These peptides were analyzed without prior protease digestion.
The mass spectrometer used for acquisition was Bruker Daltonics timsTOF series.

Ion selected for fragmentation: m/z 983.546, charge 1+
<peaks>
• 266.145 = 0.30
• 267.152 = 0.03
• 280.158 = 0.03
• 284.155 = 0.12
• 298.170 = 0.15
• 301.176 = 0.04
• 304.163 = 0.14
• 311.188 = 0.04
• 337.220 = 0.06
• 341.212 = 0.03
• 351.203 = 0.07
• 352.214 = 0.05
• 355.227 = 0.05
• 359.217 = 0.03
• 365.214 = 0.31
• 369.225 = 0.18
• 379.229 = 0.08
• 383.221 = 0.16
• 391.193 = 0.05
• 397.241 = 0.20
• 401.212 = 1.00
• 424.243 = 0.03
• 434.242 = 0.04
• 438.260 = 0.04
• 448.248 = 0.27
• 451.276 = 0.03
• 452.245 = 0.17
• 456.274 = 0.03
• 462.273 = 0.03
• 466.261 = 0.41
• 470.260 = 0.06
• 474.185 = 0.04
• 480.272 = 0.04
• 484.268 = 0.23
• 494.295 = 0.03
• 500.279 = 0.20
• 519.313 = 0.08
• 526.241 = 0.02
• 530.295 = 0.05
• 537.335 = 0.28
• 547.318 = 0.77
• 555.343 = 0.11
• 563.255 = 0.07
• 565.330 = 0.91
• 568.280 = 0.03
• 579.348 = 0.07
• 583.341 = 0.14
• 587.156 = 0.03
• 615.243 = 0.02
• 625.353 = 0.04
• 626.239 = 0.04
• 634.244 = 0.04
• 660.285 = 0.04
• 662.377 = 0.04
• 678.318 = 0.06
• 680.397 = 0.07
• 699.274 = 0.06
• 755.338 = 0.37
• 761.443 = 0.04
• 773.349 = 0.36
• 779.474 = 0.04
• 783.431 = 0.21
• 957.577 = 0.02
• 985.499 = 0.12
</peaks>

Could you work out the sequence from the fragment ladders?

Neutral mass 982.539 Da (precursor m/z 983.546, 1+).

The y series goes from the C-terminus, and its starting value is water plus a proton (19.018):
y2 304.163: +285.145 = a mass that would fit E + R, or V + W
y3 401.212: +97.049 = P
y4 500.279: +99.067 = V
y(n) 783.431: +283.152 = a mass that would fit P + W
Subtracting the last y ion from MH+: 200.12 = a mass that would fit L/I + S, or T + V

We read the b series from the N-terminus, starting from a proton (1.007):
b(n) 298.170: +297.163 = residues left unassigned
b(n) 397.241: +99.071 = V
b(n) 484.268: +87.027 = S
b(n) 583.341: +99.073 = V
b(n) 680.397: +97.056 = P
b(n) 779.474: +99.077 = V
What is left from the last b ion to MH+ less water: 186.06 = W

Joining the ladders at b 298.170 and y 783.431: 97.05 = P

Partial sequence: <200.12>PVSVPVW.

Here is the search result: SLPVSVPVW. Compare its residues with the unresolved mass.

200.12 = SL (calculated 200.116)
The peptide's calculated mass is 982.549 Da.

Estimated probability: 0.99
Matched peaks: 401.212 is y3; 565.330 is b6-H2O; 466.261 is b5-H2O; 266.145 is PVS-H2O internal; 484.268 is b5; 783.431 is y7; 397.241 is b4; 500.279 is y4; 383.221 is PVSV internal; 298.170 is b3; 583.341 is b6; 304.163 is y2; 284.155 is PVS internal; 555.343 is a6; 379.229 is b4-H2O; 579.348 is PVSVPV internal; 680.397 is b7; 662.377 is b7-H2O; 480.272 is PVSVP internal; 761.443 is b8-H2O; 779.474 is b8; 267.152 is PVS-H2O internal 13C; 456.274 is a5